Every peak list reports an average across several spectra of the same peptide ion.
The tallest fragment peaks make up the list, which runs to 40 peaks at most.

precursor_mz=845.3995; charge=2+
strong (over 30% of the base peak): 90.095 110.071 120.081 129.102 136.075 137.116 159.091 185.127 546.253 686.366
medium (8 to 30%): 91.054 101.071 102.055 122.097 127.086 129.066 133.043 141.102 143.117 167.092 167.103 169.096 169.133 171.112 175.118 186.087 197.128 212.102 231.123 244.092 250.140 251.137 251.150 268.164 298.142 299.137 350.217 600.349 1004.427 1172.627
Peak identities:
185.13: y(1) +R(+10)
686.37: y(5)
268.16: b(2) +TR(+10)
546.25: b(4) +YD
1004.43: b(8)
299.14: y(2)-NH3
251.14: b(2)-NH3
101.07: Q immonium
136.08: Y immonium
159.09: W immonium
Proposed peptides:
#1 TR(+10)YDQQSDAWIMR(+10), 90%
Calculated mass: 1688.7844 Da
Matched intensity: 34%
Protein match: Uncharacterized protein YebV (yebV, P64503)
Location: 64-76
Stretches of unproven order: T1-R2, Y3-D4, Q5-D8, A9-M12

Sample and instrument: Sample origin: Escherichia coli. Fragmentation by HCD.